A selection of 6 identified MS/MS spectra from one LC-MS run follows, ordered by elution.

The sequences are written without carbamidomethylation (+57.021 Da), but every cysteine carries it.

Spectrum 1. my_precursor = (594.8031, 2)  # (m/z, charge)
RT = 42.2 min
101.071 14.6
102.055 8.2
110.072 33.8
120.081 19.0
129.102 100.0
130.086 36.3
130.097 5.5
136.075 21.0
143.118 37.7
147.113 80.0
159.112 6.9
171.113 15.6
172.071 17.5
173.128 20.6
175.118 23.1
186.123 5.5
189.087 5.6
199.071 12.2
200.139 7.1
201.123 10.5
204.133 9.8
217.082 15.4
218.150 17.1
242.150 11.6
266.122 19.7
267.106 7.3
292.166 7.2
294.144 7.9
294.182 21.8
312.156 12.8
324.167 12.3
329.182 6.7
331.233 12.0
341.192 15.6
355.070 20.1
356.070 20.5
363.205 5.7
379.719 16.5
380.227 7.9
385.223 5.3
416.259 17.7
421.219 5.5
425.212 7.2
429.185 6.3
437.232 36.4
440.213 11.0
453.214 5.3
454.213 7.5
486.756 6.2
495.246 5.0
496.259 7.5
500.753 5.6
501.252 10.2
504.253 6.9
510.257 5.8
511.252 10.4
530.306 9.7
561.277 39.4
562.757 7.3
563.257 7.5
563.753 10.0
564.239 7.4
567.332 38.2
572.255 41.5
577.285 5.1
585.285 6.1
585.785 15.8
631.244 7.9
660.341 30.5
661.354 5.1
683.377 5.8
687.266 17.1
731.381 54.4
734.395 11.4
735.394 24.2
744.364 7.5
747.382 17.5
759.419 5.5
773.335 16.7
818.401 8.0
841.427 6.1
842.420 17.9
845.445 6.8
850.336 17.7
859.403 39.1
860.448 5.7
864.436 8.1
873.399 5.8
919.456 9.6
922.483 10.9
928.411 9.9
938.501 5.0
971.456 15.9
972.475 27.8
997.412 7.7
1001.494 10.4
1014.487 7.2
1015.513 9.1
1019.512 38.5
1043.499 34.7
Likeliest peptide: ESLQAVGYHGK, probability 0.99
Chemical formula: C52H81N15O17; Calculated mass: 1187.5935 Da; Mass error: -1.5 ppm
Peak identities: y1-H2O+ at 129.102, y1+ at 147.113, y7+ at 731.381, y5+ at 561.277, y1-NH3+ at 130.086, H immonium at 110.072, y6+ at 660.341, Y immonium at 136.075, y8-NH3+ at 842.420, y3+ at 341.192, b2+ at 217.082, Q immonium at 101.071, b3-H2O+ at 312.156, y3-NH3+ at 324.167, b2-H2O+ at 199.071, b4-H2O+ at 440.213, b5-H2O+ at 511.252, y2+ at 204.133, a1+ at 102.055, y4+ at 504.253, internal SLQ at 329.182, a2+ at 189.087, y2-H2O+ at 186.123

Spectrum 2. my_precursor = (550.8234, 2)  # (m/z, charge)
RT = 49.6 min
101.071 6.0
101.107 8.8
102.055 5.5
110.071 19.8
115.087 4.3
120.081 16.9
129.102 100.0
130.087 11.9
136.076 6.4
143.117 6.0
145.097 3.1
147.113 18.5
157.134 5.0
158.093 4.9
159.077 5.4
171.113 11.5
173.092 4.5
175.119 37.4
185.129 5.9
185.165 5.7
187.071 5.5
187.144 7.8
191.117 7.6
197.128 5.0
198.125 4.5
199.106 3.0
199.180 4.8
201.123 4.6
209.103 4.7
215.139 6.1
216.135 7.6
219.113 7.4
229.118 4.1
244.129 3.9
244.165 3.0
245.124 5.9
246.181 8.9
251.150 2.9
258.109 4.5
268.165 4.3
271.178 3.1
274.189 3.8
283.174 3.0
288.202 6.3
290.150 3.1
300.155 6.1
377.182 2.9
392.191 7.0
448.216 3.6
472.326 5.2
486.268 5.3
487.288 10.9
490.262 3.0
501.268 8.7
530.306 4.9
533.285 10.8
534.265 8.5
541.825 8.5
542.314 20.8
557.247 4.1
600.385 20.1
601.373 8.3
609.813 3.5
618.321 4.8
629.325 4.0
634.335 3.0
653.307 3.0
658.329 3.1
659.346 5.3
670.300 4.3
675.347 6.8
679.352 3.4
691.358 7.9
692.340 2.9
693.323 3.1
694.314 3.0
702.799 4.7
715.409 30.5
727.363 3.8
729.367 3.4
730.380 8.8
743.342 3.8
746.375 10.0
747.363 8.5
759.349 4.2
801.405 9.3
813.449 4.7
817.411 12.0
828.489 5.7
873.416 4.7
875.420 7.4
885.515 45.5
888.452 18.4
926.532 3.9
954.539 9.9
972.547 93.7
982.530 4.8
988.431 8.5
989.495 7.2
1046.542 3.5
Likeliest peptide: KSGIDQALIR, probability 0.99
Chemical formula: C47H85N15O15; Calculated mass: 1099.6350 Da; Mass error: -2.5 ppm
Peak identities: y9+ at 972.547, y8+ at 885.515, y1+ at 175.119, y6+ at 715.409, prec-NH3++ at 542.314, y5+ at 600.385, y9-H2O+ at 954.539, a1+ at 101.107, b5+ at 501.268, prec-H2O++ at 541.825, b2+ at 216.135, y2+ at 288.202, Q immonium at 101.071, y7+ at 828.489, y4+ at 472.326, y1-NH3+ at 158.093, b8+ at 813.449, b2-H2O+ at 198.125, b6+ at 629.325, b9+ at 926.532, y2-NH3+ at 271.178, b2-NH3+ at 199.106

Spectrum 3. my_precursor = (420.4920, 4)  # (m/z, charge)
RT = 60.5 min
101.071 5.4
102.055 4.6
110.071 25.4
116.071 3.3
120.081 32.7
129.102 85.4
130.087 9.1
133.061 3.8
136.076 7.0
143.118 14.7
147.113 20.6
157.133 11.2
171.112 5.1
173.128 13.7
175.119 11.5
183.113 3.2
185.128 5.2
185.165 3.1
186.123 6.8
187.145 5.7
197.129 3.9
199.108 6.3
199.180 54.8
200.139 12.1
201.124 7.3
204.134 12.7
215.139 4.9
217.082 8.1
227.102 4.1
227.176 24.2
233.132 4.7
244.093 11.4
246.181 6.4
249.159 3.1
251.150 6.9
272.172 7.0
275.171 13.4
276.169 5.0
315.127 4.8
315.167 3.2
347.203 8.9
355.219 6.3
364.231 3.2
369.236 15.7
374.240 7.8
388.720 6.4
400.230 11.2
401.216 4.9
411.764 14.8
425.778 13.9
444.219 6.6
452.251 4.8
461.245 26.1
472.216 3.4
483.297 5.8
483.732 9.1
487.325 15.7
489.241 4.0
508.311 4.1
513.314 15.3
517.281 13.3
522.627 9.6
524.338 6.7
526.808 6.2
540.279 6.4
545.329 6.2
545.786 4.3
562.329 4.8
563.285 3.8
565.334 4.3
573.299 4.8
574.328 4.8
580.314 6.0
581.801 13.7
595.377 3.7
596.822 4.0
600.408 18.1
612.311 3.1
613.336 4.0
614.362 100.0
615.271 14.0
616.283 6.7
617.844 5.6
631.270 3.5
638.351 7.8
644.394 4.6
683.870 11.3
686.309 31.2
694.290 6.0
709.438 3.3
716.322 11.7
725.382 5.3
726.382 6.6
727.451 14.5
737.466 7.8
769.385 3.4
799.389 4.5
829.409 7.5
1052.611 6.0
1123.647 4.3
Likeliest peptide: IAKDQASDIHILVAGK, probability 0.99
Chemical formula: C74H127N21O23; Calculated mass: 1677.9414 Da; Mass error: -1.5 ppm
Peak identities: y1-H2O+ at 129.102, H immonium at 110.071, y1+ at 147.113, y6+ at 600.408, y7++ at 369.236, y5+ at 487.325, y8++ at 425.778, y3+ at 275.171, y2+ at 204.134, y13++ at 683.870, a2+ at 157.133, y15+++ at 522.627, y1-NH3+ at 130.087, y4+ at 374.240, y7+ at 737.466, b8+ at 829.409, y2-H2O+ at 186.123, b10++ at 540.279, y10++ at 526.808, y10+ at 1052.611, y9++ at 483.297, y12-NH3++ at 617.844, Q immonium at 101.071, b2+ at 185.128, y11++ at 562.329, y11+ at 1123.647, b11++ at 596.822, internal IHI at 364.231, internal AKD at 315.167
Probable co-eluting peptide: LLTIQPR (2+), giving y1+ at 175.119, b2+ at 227.176, y2+ at 272.172, y3+ at 400.230, y4+ at 513.314, y5+ at 614.362, y6+ at 727.451

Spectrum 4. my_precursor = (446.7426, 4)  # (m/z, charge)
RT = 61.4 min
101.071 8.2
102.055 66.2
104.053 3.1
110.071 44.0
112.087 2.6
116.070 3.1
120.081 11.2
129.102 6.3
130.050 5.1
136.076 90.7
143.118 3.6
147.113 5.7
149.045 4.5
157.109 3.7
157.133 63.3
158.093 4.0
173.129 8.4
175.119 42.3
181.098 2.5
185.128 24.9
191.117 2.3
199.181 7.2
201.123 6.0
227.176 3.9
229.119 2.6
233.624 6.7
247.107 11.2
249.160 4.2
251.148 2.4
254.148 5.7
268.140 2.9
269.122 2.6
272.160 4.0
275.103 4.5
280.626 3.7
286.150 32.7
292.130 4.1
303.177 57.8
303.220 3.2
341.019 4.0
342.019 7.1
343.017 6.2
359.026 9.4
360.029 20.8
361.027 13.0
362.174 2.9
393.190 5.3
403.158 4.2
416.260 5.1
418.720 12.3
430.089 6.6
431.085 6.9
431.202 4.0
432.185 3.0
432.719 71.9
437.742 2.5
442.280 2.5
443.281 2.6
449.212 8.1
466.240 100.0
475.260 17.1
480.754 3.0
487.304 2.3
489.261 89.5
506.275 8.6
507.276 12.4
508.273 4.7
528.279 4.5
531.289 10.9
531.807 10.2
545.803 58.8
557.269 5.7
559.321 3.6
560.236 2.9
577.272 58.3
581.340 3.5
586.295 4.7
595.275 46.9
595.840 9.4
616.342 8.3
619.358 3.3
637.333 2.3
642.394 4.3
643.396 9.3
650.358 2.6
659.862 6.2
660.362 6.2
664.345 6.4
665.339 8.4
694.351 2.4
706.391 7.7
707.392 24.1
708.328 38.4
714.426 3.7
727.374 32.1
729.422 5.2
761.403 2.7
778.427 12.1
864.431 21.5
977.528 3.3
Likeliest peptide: LREEAQHLLVEYQR, probability 0.99
Chemical formula: C78H126N24O24; Calculated mass: 1782.9377 Da; Mass error: +2.0 ppm
Peak identities: y3+ at 466.240, Y immonium at 136.076, b8++ at 489.261, b7++ at 432.719, E immonium at 102.055, b9++ at 545.803, y4-H2O+ at 577.272, y2+ at 303.177, H immonium at 110.071, y1+ at 175.119, y2-NH3+ at 286.150, b6+ at 727.374, b7+ at 864.431, Q immonium at 101.071, y3-NH3+ at 449.212, internal LL-CO at 199.181, y3++ at 233.624, b11++ isotope at 660.362, b11++ at 659.862, internal VE-CO at 201.123, b4+ at 528.279, internal YQ at 292.130, y1-NH3+ at 158.093, internal LL at 227.176, y1-H2O+ at 157.109, R-NH3 immonium at 112.087, internal VE at 229.119, internal HL at 251.148, y5+ at 694.351, b3-H2O++ at 191.117
Probable co-eluting peptide: LASIIAM[Oxidation]R (2+), giving b2+ at 185.128, b3+ at 272.160, y3+ at 393.190, y4+ at 506.275, y5+ at 619.358, y6+ at 706.391

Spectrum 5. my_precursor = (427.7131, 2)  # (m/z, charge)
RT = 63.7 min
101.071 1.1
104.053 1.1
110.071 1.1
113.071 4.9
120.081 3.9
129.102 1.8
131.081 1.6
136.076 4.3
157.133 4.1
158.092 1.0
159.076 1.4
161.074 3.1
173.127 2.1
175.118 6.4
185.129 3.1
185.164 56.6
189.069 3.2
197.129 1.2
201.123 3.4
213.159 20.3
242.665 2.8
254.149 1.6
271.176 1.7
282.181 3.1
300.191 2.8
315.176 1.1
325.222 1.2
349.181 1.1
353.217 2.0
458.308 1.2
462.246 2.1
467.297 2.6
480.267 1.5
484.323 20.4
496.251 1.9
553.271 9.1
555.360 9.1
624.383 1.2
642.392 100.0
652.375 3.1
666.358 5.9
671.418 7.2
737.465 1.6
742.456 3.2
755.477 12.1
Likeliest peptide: GMLGFSSR, probability 0.90
Chemical formula: C36H59N11O11S; Calculated mass: 853.4116 Da; Mass error: +0.0 ppm
Peak identities: y5+ at 553.271, y1+ at 175.118, y6+ at 666.358, F immonium at 120.081, b2+ at 189.069, a2+ at 161.074, y4+ at 496.251, M immonium at 104.053, y3+ at 349.181, y1-NH3+ at 158.092
Probable co-eluting peptide: VLSAPVIR (2+), giving b2+ at 213.159, b3+ at 300.191, y4+ at 484.323, y5+ at 555.360, y6+ at 642.392, y7+ at 755.477

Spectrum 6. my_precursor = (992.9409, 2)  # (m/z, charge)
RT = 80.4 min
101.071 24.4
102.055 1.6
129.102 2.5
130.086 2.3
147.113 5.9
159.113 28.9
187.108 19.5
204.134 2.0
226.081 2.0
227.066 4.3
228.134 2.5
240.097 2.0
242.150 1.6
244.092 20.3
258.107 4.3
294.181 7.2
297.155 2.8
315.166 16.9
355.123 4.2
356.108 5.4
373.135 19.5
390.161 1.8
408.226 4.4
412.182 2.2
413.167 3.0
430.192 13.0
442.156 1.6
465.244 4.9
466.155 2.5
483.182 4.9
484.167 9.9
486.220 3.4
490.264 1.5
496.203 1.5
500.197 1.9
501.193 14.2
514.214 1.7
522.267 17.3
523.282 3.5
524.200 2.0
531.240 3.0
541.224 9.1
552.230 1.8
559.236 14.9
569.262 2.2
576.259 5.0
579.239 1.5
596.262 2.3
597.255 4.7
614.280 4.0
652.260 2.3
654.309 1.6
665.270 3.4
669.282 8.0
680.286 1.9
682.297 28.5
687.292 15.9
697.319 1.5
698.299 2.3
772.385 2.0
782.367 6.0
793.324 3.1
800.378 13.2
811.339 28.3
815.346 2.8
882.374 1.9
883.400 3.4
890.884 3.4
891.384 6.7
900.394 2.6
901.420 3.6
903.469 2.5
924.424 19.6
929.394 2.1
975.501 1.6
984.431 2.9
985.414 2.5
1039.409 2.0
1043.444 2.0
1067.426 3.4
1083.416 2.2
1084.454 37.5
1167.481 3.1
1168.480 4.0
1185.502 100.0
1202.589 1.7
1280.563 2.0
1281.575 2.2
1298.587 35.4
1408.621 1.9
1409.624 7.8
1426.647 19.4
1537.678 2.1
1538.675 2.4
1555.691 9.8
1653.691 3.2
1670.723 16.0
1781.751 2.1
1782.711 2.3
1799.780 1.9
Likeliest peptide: SVQDEQITCLECGGNFK, probability 0.99
Chemical formula: C81H129N23O31S2; Calculated mass: 1983.8666 Da; Mass error: +0.3 ppm
Peak identities: y10+ at 1185.502, y9+ at 1084.454, y11+ at 1298.587, a2+ at 159.113, y6+ at 682.297, y7+ at 811.339, Q immonium at 101.071, internal QD at 244.092, y8+ at 924.424, internal QDE at 373.135, b2+ at 187.108, y12+ at 1426.647, y5+ at 522.267, b3+ at 315.166, y14+ at 1670.723, b6+ at 687.292, b5+ at 559.236, internal QDEQ at 501.193, b7+ at 800.378, b4+ at 430.192, y13+ at 1555.691, b5-H2O+ at 541.224, b6-H2O+ at 669.282, y12-NH3+ at 1409.624, y2+ at 294.181, y15-NH3++ at 891.384, b7-H2O+ at 782.367, y1+ at 147.113, y4+ at 465.244, y3+ at 408.226, internal EQ at 258.107, internal QDE-H2O at 355.123, y10-NH3+ at 1168.480, b8+ at 901.420, internal DEQI at 486.220, y6-NH3+ at 665.270, y9-NH3+ at 1067.426, y15-H2O++ at 890.884, y14-NH3+ at 1653.691, y7-H2O+ at 793.324, y10-H2O+ at 1167.481, b4-NH3+ at 413.167, a5+ at 531.240, prec-NH3++ at 984.431, b3-H2O+ at 297.155, y1-H2O+ at 129.102, internal VQ at 228.134, y13-H2O+ isotope at 1538.675, y1-NH3+ at 130.086, y11-H2O+ isotope at 1281.575, b4-H2O+ at 412.182, y13-H2O+ at 1537.678, y15-NH3+ at 1781.751, y11-H2O+ at 1280.563, a7+ at 772.385, internal EQ-H2O at 240.097, b9-H2O+ at 1043.444, y12-H2O+ at 1408.621, internal QI at 242.150, E immonium at 102.055

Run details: FASP (pure cultures, matrix 1) or S-Trap (matrices 2, 3) lysis and tryptic digestion, C18 desalting; peptides mixed at defined ratios; 1 µg on 75 cm C18 nanoLC, 140 min gradient, Orbitrap Exploris 480 DDA top15. Proteolysis was carried out with trypsin. Fragmentation was carried out by HCD, with Orbitrap Exploris 480 as the instrument.